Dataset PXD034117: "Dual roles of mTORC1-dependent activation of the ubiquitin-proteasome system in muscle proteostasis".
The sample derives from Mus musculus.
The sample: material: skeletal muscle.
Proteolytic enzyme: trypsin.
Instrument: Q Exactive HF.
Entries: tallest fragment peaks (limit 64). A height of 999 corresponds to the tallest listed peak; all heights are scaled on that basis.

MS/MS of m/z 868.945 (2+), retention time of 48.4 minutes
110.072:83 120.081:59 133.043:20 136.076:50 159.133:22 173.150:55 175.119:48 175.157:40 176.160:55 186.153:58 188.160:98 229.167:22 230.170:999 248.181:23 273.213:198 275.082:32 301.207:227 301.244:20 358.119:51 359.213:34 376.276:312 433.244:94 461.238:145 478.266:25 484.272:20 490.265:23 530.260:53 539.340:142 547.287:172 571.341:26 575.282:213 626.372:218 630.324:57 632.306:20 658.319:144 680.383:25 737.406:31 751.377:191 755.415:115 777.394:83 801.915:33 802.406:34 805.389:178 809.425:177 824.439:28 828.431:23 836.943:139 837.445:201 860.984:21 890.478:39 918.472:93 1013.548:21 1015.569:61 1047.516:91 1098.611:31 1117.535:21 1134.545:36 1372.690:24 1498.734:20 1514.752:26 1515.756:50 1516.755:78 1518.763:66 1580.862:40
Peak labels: 120.081: immonium F, 133.043: immonium C(cam), 136.076: immonium Y, 230.170: intact tag, 273.213: a(1), 301.207: b(1), 376.276: y(1), 433.244: a(2), 461.238: b(2), 539.340: y(2), 547.287: a(3), 575.282: b(3), 626.372: y(3), 658.319: b(4)-CH4SO, 737.406: y(4)-H2O, 755.415: y(4), 805.389: b(5)-CH4SO, 836.943: precursor-CH4SO²⁺, 837.445: precursor-CH4SO²⁺+i, 918.472: b(6)-CH4SO, 1015.569: y(6), 1047.516: b(7)-CH4SO, 1098.611: y(7)-CH4SO, 1134.545: b(8)-CH4SO
Peptide: [+229.1629]-AC[+57.0215]NM[+15.9949]FLESYK[+229.1629]
Est. probability: 99%
PTMs: a TMT 6/10/11-plex tag on the N-terminus, carbamidomethylation on C2, oxidation on M4 and a TMT 6/10/11-plex tag on K10
Theoretical neutral mass: 1735.8679 Da
Bond coverage: 8 of 9
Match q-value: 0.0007
Observed mass: 1735.875 Da
Residues the ladder does not order: F5-L6